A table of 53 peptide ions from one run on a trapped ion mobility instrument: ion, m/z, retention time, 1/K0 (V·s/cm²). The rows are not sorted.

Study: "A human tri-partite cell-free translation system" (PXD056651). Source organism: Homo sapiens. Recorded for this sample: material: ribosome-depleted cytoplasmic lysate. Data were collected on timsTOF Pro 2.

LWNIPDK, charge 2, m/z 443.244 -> 1/K0 0.767, RT 56.1 min
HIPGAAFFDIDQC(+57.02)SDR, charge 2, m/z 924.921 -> 1/K0 1.101, RT 74.4 min
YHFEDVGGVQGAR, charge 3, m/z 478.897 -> 1/K0 0.789, RT 39.5 min
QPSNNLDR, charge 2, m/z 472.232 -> 1/K0 0.784, RT 10.3 min
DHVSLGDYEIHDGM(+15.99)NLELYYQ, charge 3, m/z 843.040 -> 1/K0 0.947, RT 80.9 min
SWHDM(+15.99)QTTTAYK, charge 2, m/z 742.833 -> 1/K0 0.973, RT 20.1 min
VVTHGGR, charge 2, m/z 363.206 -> 1/K0 0.733, RT 1.9 min
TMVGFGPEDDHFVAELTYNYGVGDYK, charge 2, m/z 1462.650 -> 1/K0 1.361, RT 99.7 min
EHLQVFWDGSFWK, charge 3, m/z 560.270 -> 1/K0 0.783, RT 90.9 min
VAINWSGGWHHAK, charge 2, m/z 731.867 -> 1/K0 1.001, RT 43.3 min
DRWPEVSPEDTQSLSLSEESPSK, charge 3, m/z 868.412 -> 1/K0 0.965, RT 70.5 min
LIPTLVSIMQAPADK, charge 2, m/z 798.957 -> 1/K0 1.054, RT 98.8 min
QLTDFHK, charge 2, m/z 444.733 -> 1/K0 0.782, RT 19.1 min
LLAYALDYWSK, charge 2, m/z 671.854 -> 1/K0 0.961, RT 88.1 min
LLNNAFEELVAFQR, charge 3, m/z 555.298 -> 1/K0 0.832, RT 102.9 min
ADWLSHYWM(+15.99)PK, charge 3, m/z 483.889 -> 1/K0 0.818, RT 71.1 min
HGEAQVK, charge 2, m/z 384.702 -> 1/K0 0.760, RT 1.7 min
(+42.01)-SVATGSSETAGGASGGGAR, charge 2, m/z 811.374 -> 1/K0 1.078, RT 26.1 min
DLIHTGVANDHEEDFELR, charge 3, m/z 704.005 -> 1/K0 0.926, RT 63.3 min
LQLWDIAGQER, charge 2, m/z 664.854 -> 1/K0 0.933, RT 79.3 min
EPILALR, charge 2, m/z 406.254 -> 1/K0 0.755, RT 57.5 min
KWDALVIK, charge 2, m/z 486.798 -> 1/K0 0.858, RT 52.6 min
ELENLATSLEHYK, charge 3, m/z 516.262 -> 1/K0 0.825, RT 65.6 min
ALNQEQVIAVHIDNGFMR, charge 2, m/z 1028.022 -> 1/K0 1.193, RT 77.9 min
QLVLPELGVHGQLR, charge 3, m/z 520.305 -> 1/K0 0.858, RT 74.3 min
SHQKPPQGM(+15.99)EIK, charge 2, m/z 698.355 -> 1/K0 0.945, RT 9.1 min
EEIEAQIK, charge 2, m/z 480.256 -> 1/K0 0.825, RT 30.1 min
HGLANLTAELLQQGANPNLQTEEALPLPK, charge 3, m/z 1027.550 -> 1/K0 1.070, RT 103.3 min
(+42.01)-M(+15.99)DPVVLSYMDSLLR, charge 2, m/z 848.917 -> 1/K0 1.113, RT 105.9 min
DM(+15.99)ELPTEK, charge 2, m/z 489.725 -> 1/K0 0.814, RT 23.8 min
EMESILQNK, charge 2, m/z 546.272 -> 1/K0 0.872, RT 42.0 min
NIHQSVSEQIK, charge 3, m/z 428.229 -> 1/K0 0.714, RT 19.5 min
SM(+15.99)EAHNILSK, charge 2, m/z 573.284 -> 1/K0 0.886, RT 17.5 min
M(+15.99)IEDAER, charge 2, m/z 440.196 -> 1/K0 0.772, RT 10.9 min
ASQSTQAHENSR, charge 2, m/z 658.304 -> 1/K0 0.933, RT 2.6 min
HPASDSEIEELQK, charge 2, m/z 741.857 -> 1/K0 0.979, RT 29.2 min
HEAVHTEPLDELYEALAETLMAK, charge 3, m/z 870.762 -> 1/K0 0.994, RT 104.8 min
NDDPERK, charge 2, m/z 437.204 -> 1/K0 0.741, RT 1.1 min
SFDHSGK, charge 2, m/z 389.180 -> 1/K0 0.733, RT 6.5 min
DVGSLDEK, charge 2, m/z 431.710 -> 1/K0 0.769, RT 20.0 min
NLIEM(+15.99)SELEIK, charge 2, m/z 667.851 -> 1/K0 0.981, RT 67.6 min
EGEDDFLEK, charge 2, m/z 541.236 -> 1/K0 0.862, RT 40.4 min
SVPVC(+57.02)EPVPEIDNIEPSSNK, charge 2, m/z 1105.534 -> 1/K0 1.204, RT 74.4 min
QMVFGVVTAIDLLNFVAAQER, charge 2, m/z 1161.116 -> 1/K0 1.279, RT 106.1 min
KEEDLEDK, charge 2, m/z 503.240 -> 1/K0 0.802, RT 9.1 min
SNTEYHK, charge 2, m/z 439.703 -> 1/K0 0.748, RT 2.8 min
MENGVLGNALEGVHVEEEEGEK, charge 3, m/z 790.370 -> 1/K0 0.948, RT 70.4 min
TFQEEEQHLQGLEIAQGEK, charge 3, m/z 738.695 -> 1/K0 0.968, RT 61.4 min
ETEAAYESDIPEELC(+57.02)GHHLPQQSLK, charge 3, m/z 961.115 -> 1/K0 1.042, RT 65.6 min
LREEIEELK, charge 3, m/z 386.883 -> 1/K0 0.725, RT 34.4 min
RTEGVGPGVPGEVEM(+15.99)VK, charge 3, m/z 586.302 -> 1/K0 0.808, RT 42.7 min
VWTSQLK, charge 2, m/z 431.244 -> 1/K0 0.786, RT 34.1 min
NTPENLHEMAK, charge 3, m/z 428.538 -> 1/K0 0.709, RT 19.8 min